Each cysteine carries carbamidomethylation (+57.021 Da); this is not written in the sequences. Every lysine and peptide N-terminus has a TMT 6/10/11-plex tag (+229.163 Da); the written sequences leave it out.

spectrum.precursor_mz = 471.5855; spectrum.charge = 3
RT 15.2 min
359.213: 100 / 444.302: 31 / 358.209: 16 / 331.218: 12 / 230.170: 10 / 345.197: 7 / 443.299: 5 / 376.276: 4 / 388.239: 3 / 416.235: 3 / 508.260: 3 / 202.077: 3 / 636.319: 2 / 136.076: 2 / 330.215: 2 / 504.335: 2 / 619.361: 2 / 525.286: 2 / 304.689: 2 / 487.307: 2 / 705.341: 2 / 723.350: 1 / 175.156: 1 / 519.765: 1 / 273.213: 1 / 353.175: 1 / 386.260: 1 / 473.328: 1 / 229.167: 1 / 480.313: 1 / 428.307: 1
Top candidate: DYQSADQK
Estimated confidence: 90%
Mods: only the fixed ones
Elemental formula: C55[13C]8H99N13[15N]2O21
Calculated mass: 1411.7349 Da
Precursor mass error: -0.2 ppm
Backbone bonds with an ion: 7 of 7
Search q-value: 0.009
Protein: Alpha-2-macroglobulin domain-containing protein (EU348_02905, A0A411DIF3)
Residues: 1575-1582
Order not shown by the fragments: none
Fragment matches:
mz,ion
136.076,Y immonium
230.170,tag ion
345.197,b1
376.276,y1
487.307,y2-NH3
504.335,y2
508.260,b2
619.361,y3
636.319,b3
705.341,b4-H2O
723.350,b4

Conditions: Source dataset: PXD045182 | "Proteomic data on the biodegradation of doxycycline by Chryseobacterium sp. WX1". The origin of the sample is Chryseobacterium sp. P567. Cells lysed in 8 M urea/1% SDS with sonication, BCA quantified, reduced, alkylated, digested; peptides TMT-labelled, pooled, fractionated by high-pH C18 UPLC; fractions analysed on Orbitrap Exploris 480. Sample details: strain: WX1; material: cells; time: 24 h; medium: doxycycline degradation medium. Protease: trypsin. Which instrument and fragmentation? Orbitrap Exploris 480 and HCD.